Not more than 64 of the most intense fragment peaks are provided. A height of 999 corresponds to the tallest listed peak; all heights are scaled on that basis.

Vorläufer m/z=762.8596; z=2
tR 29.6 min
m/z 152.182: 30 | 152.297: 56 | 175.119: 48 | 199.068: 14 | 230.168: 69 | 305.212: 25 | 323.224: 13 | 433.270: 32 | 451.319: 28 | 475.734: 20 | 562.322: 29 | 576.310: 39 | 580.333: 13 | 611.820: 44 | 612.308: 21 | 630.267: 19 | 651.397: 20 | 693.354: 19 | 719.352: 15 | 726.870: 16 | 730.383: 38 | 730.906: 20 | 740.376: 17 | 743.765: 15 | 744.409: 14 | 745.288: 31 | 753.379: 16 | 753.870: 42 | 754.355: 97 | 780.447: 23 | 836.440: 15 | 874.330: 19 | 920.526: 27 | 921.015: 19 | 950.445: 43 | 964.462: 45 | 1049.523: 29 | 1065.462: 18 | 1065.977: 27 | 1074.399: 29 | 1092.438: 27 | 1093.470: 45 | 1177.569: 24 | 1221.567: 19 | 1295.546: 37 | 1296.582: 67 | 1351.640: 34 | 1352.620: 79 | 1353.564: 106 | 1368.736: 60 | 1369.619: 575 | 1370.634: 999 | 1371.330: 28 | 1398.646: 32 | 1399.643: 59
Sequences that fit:
1. [Acetyl]-MEGNRDEAEK[TMTpro] | 90%
Modifications: acetylation on the N-terminus and a TMTpro tag on K10
Theoretical neutral mass: 1523.7211 Da
Mass error: -10.8 ppm
Share of listed intensity explained: 11%
Bond coverage: 5 of 9
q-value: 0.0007
Stretches of unproven order: M1-E2, G3-R5, A8-E9
Fragment annotation: precursor-NH3++ = 754.36 | y8++ = 611.82 | precursor-H2O++ = 753.87 | b6 = 745.29 | b9 = 1074.40 | y1 = 451.32 | whole tag = 305.21 | y4 = 780.45 | y3 = 651.40 | b7 = 874.33 | b5 = 630.27
Further peaks fit a co-eluting peptide: [TMTpro]-QEMQEVQSSR, charge 2, m/z 763.38; its peaks: y1 = 175.12 | y5 = 576.31 | b3 = 693.35 | b6 = 1049.52 | b9 = 1351.64

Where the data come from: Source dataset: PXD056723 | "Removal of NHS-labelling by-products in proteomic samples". The study covers Homo sapiens and Bos taurus. The study develops a post-labelling treatment to reverse over-labelling of serine, threonine and tyrosine residues by NHS-ester isobaric (TMT) reagents, aiming to improve identification and quantitation. A BSA/casein digest was treated with methanol, ammonium hydroxide, hydroxylamine or methylamine, and TMTpro-labelled Expi293 human cell peptides were quenched with Tris, hydroxylamine or methylamine, then pooled and phospho-enriched to test compatibility with phosphopeptides. Experimental condition: strain: Expi293; material: cell line tryptic peptides; treatment: Tris quench. Enzyme: trypsin. Precursors were fragmented using HCD; instrument: Orbitrap Ascend.